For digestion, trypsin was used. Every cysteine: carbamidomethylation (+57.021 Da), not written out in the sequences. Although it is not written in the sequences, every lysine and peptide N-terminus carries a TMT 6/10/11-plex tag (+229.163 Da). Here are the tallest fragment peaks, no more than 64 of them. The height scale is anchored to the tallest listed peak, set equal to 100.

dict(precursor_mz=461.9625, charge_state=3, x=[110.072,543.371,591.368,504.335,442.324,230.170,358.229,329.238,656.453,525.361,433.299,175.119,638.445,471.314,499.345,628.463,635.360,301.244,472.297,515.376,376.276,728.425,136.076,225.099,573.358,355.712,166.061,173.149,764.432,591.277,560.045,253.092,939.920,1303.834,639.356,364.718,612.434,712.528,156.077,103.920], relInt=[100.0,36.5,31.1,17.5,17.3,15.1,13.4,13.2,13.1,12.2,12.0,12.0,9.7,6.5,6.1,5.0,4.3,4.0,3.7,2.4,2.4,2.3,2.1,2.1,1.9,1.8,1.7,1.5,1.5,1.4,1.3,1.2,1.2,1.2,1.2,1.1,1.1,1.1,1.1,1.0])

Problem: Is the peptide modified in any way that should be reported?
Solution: Negative.

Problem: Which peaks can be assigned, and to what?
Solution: 110.07 H immonium | 225.10 int(HS) | 230.17 whole tag | 301.24 a1 | 329.24 b1 | 355.71 y5-H2O(2+) | 364.72 y5(2+) | 376.28 y1 | 433.30 y2 | 442.32 b2 | 504.34 y3 | 515.38 a3 | 525.36 b3-H2O | 543.37 b3 | 573.36 y4-H2O | 591.37 y4 | 628.46 a4 | 638.45 b4-H2O | 656.45 b4 | 728.43 y5

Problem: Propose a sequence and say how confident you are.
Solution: VLTIHSAGK (prob. 0.99)

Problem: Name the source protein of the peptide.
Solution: Protein mono-ADP-ribosyltransferase PARP16 (PARP16, Q8N5Y8), residues 94 to 102.

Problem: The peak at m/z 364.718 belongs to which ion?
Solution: At m/z 364.718: y5(2+), corresponding to the last 5 residues (HSAGK), charge 2+.

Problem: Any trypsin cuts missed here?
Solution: None.

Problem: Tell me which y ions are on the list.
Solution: y1, y2, y3, y4 and y5.